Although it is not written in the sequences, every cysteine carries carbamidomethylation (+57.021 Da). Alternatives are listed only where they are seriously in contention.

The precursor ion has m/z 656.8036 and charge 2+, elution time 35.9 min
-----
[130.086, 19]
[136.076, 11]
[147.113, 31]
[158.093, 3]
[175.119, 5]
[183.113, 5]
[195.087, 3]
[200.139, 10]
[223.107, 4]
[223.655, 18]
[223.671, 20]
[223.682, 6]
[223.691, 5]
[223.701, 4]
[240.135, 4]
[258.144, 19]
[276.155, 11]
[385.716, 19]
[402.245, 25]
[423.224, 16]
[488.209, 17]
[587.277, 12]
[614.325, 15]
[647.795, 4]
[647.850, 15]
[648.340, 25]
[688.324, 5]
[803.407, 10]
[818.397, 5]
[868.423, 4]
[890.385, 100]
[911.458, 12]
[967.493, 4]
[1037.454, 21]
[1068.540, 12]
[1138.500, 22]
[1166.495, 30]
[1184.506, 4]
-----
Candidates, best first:
  SREDVTSDFEK 99%
Modified residues: none | Elemental formula: C54H85N15O23 | Theoretical neutral mass: 1311.5943 Da | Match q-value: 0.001 | Species: Cajanus cajan | Order taken from the database: S1-D4, S7-D8
Annotated peaks: 130.086 is y1-NH3, 147.113 is y1, 258.144 is y2-H2O, 276.155 is y2, 423.224 is y3, 488.209 is b4, 587.277 is b5, 647.795 is parent-H2O++, 688.324 is b6, 890.385 is b8, 1037.454 is b9, 1138.500 is a10, 1166.495 is b10

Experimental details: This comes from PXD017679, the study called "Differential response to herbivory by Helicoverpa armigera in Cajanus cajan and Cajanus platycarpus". Species sampled: Cajanus cajan. Protein cleavage by trypsin. MS instrument: Q Exactive HF.